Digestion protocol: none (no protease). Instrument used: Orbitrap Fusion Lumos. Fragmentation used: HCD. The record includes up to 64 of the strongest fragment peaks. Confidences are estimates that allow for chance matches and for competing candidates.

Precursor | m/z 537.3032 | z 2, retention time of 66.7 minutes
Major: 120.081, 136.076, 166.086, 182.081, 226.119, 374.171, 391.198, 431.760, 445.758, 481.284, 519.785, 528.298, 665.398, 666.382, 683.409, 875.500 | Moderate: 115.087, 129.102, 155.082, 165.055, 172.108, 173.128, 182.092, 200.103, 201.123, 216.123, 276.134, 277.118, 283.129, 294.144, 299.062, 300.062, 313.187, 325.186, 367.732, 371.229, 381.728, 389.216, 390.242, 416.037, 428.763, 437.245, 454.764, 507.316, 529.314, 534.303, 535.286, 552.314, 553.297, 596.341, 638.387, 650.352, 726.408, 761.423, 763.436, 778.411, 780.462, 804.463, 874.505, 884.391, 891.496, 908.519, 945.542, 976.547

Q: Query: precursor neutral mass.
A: Neutral mass: 1072.592 Da; formula: (m/z − 1.00728) × 2.

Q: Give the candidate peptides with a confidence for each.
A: QAIKELPQF (very strong, 99%)

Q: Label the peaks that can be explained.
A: 120.081 [imm F] | 166.086 [y1] | 172.108 [a2] | 182.092 [b2-18] | 200.103 [b2] | 226.119 [int PQ] | 276.134 [y2-18] | 277.118 [y2-17] | 294.144 [y2] | 313.187 [b3] | 371.229 [int IKE] | 374.171 [y3-17] | 381.728 [b7-18^2] | 391.198 [y3] | 445.758 [b8-18^2] | 454.764 [b8^2] | 528.298 [parent-18^2] | 552.314 [b5-18] | 553.297 [b5-17] | 665.398 [b6-18] | 666.382 [b6-17] | 683.409 [b6] | 761.423 [y6] | 763.436 [b7-17] | 780.462 [b7] | 874.505 [y7] | 891.496 [b8-17] | 908.519 [b8] | 945.542 [y8]